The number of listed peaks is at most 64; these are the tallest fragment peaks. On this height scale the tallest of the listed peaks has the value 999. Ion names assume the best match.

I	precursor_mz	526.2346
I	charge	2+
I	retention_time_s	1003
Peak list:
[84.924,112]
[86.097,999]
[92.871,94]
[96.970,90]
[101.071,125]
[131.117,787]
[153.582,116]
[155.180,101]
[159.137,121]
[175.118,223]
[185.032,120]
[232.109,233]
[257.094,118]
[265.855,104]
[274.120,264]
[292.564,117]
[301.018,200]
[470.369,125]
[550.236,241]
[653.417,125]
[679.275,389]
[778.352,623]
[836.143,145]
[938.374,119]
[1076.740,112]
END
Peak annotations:
m/z 175.118: y1 +R
m/z 550.236: y4 +C[+57.0215]QS
m/z 679.275: y5 +E
m/z 778.352: y6 +V
m/z 938.374: y7 +C[+57.0215]
m/z 274.120: b2 +LC[+57.0215]
m/z 86.097: imm(L/I)
m/z 101.071: imm(Q)
ID: LC[+57.0215]VEC[+57.0215]QSR, high
PTMs: carbamidomethylation on C2 and carbamidomethylation on C5; Calculated monoisotopic mass: 1050.4587 Da; Precursor mass error: -3.8 ppm; Intensity explained: 51%; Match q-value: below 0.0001; Order not fixed by the main ion series: C5-S7

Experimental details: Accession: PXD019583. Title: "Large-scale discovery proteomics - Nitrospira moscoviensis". Sample organism: Nitrospira moscoviensis. Recorded for this sample: run type: fraction series; strain: M-1; genome: NZ_CP011801.1; material: cells; medium: NOB mineral salts medium with nitrite; setting: membrane bioreactor, steady state; extract: soluble protein fraction, high pH reversed-phase fractionated; fraction: high pH fraction 8. Proteolysis was carried out with trypsin. Instrument for these spectra: Q Exactive.